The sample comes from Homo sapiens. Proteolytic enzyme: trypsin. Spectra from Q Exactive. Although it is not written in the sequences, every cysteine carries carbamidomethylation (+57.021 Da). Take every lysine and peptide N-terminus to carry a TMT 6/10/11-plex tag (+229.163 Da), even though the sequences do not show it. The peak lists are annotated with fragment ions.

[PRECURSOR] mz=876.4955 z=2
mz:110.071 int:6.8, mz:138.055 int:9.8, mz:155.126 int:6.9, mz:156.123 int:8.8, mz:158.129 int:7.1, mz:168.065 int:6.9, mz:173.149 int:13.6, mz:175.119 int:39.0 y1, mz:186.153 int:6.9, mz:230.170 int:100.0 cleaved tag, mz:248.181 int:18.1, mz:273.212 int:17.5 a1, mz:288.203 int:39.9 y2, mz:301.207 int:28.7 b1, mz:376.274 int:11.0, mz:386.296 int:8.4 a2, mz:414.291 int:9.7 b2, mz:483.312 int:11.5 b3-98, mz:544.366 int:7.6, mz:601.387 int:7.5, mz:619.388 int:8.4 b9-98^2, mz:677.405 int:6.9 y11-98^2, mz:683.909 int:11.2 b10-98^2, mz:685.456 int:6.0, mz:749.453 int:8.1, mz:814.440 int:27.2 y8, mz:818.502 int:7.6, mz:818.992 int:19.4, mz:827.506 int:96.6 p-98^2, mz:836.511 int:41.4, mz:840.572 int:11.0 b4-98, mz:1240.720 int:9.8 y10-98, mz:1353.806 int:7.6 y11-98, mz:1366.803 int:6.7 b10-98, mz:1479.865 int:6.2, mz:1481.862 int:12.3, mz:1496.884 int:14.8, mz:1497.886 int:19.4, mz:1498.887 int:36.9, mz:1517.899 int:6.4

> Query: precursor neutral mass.
Neutral mass: 1750.976 Da; formula: (m/z − 1.00728) × 2.

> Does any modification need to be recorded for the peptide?
Yes: phosphorylation on S3.

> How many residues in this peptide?
12 residues long.

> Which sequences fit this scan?
ALS[Phospho]KPGTAAELR (99%)

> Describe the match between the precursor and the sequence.
The calculated m/z is 876.4947, so the error is +0.9 ppm.

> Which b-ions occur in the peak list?
b1 and b2.

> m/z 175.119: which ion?
m/z 175.119, ion y1, the last residue (R), charge 1+.